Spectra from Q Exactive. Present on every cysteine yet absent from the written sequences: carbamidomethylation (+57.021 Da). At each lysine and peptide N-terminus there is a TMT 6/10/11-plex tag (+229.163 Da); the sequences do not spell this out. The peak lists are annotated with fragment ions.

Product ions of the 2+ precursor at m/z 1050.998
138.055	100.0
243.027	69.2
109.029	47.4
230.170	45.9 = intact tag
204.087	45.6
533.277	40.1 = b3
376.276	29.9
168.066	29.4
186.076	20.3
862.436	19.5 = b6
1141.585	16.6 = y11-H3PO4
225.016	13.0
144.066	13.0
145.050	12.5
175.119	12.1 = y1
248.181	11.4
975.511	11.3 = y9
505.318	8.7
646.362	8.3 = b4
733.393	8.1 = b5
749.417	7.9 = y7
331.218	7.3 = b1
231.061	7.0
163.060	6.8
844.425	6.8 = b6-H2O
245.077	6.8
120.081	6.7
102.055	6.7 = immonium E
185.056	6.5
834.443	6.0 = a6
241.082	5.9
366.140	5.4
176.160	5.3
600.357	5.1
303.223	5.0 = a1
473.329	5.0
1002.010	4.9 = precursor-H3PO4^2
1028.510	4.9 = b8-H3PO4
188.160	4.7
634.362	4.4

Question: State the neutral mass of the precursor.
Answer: The calculation (m/z − 1.00728) × 2 returns 2099.981 Da.

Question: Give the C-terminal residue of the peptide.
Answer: Arginine, i.e. R.

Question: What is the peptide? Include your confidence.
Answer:
#1 TSDISEPS[+79.9663]PESSILSSR (prob. 0.98)

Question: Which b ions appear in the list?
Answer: b1, b3, b4, b5 and b6.

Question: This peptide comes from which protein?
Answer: Calmin (CLMN, Q96JQ2), residues 395 to 411.

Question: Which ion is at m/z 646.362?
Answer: At m/z 646.362: b4, corresponding to the first 4 residues (TSDI), charge 1+.